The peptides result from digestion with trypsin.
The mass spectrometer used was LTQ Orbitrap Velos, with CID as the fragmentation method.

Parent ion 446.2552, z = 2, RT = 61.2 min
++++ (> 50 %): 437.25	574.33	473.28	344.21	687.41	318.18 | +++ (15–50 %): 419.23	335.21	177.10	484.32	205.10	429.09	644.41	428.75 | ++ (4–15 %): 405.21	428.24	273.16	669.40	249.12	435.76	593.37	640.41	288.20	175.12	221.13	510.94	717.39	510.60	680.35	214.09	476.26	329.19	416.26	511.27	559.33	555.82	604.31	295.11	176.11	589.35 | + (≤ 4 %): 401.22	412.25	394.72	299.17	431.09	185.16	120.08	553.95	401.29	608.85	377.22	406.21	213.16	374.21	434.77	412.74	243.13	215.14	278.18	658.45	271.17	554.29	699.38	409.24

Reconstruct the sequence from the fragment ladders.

A neutral mass of 890.496 Da follows from the precursor at m/z 446.2552 with charge 2+.

Start at 19.018 (water plus a proton) and follow the y series from the C-terminus:
y1 175.12: +156.10 = R
y2 288.20: +113.08 = L/I
y3 416.26: +128.06 = Q
y4 473.28: +57.02 = G
y5 574.33: +101.05 = T
y6 687.41: +113.08 = L/I
Difference between MH+ and the last y ion: 204.09 = a gap, perhaps F + G

b series (read from the N-terminus; start 1.007, a proton):
b2 205.10: +204.09 = a gap, perhaps F + G
b3 318.18: +113.08 = L/I
b4 419.23: +101.05 = T
b6 604.31: +185.08 = a gap, perhaps A + N, or G + Q
b7 717.39: +113.08 = L/I
Delta (MH+ - H2O - last b): 156.10 = R

Sequence with mass gaps: <204.09>LTGQLR. Mass does not tell L from I, so L stands for either.

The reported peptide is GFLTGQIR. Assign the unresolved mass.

Gap 204.09 -> GF (204.090)
The peptide's calculated mass is 890.497 Da.

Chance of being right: 0.99
Peak annotations:
m/z 437.25: precursor-H2O++
m/z 574.33: y5+
m/z 473.28: y4+
m/z 344.21: y6++
m/z 687.41: y6+
m/z 318.18: b3+
m/z 419.23: b4+
m/z 335.21: y6-H2O++
m/z 177.10: a2+
m/z 205.10: b2+
m/z 669.40: y6-H2O+
m/z 288.20: y2+
m/z 175.12: y1+
m/z 717.39: b7+
m/z 416.26: y3+
m/z 604.31: b6+
m/z 401.22: b4-H2O+
m/z 299.17: internal-GQI
m/z 120.08: imm F
m/z 215.14: internal-LT
m/z 271.17: y2-NH3+
m/z 699.38: b7-H2O+